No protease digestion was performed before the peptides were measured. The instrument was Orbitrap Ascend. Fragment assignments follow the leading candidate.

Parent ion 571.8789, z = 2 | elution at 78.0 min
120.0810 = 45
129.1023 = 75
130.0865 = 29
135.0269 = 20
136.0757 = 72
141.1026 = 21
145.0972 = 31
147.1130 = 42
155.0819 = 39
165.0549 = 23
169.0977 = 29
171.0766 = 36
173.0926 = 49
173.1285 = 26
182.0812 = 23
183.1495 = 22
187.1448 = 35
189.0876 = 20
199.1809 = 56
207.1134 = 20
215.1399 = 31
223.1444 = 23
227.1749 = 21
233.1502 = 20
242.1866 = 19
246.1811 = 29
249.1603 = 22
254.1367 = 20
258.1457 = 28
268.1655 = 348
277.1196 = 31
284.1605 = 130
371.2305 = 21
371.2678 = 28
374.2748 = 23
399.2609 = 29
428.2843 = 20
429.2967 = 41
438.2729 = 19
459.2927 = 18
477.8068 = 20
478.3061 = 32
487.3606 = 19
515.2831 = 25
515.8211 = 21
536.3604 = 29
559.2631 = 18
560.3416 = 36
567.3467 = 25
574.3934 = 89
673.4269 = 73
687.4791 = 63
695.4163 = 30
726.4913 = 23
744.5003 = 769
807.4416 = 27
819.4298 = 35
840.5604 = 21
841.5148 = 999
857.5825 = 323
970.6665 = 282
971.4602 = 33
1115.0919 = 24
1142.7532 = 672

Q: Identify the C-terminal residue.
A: Lysine, K.

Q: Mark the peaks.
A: 147.1130 = y1, 246.1811 = y2, 374.2748 = y3, 487.3606 = y4, 574.3934 = y5, 687.4791 = y6, 744.5003 = y7, 857.5825 = y8, 429.2967 = y8(2+), 970.6665 = y9, 536.3604 = y10(2+), 173.0926 = b2, 399.2609 = b4, 129.1023 = y1-H2O, 130.0865 = y1-NH3, 726.4913 = y7-H2O, 840.5604 = y8-NH3, 155.0819 = b2-H2O, 268.1655 = b3-H2O, 438.2729 = b5-H2O, 145.0972 = a2, 371.2678 = a4, 1142.7532 = prec, 187.1448 = internal TL-CO, 199.1809 = internal LI-CO, 215.1399 = internal TL, 227.1749 = internal LI, 242.1866 = internal IK, 258.1457 = internal GLS, 371.2305 = internal IGLS, 428.2843 = internal SIKV

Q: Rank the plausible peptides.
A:
  ATLIGLSIKVK	99%
Probably co-isolated: STLPALTALQK, 2+, precursor 571.84. Ions: 189.0876 = b2, 459.2927 = y4, 560.3416 = y5, 673.4269 = y6, 841.5148 = y8